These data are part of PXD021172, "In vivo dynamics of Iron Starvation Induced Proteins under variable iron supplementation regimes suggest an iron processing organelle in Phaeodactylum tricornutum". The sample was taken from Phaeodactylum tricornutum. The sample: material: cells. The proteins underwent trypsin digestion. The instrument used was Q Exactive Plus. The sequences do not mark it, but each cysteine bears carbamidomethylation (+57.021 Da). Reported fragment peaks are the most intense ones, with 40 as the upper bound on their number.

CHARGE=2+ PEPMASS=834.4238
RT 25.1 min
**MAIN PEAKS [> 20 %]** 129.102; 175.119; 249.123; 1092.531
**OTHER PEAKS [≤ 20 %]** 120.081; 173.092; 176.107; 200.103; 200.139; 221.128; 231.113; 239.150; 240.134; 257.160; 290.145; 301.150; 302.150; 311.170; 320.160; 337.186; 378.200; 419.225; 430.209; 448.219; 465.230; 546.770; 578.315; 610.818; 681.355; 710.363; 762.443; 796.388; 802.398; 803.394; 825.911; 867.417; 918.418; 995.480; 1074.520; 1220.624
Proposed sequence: unidentified